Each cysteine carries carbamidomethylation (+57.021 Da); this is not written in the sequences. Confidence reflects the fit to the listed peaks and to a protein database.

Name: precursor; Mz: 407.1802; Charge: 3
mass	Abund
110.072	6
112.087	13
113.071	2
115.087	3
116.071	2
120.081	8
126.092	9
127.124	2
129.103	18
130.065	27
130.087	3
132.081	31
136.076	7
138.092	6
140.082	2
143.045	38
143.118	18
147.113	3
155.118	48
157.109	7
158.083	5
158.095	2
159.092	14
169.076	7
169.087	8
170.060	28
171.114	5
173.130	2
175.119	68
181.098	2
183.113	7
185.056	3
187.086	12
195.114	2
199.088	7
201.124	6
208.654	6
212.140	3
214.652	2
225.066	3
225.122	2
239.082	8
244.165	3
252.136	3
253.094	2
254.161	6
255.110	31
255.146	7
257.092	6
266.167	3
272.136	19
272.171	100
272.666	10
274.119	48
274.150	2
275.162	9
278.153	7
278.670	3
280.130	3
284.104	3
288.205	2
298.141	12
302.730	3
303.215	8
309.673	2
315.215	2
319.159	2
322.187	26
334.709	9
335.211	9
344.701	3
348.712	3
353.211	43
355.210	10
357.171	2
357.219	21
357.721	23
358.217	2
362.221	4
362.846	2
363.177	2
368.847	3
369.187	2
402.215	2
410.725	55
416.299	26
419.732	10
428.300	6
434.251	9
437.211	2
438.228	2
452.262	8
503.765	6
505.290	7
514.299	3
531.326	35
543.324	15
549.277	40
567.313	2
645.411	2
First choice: DWDRPPT[+79.9663]PR, probability 99%
PTMs: phosphorylation on T7 | Matched intensity: 35% | Backbone bonds with an ion: 3 of 8 | Precursor neutral mass: 1218.519 Da
Peaks accounted for:
ion	m/z
immonium R-NH3	112.087
y1-H2O	157.109
y1-NH3	158.095
immonium W	159.092
y1	175.119
y2-H2O	254.161
y2-NH3	255.146
y2	272.171
a2	274.119
y5-H3PO4++	275.162
b2-H2O	284.104
y6-H3PO4++	353.211
y3-H3PO4	355.210
int. DRP	369.187
y6++	402.215
y7-H3PO4++	410.725
y4-H3PO4	452.262
y8-H3PO4++	503.765

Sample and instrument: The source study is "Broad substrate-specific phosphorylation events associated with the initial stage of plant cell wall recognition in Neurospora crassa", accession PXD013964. Species: Neurospora crassa. Recorded for this sample: strain: FGSC 2489; genotype: wild type; medium: Vogel's salts, pre-grown on 2% sucrose; treatment: cellobiose; dose: 0.5%; time: 2 minute; extract: IMAC phosphopeptide enrichment. Recorded on Q Exactive.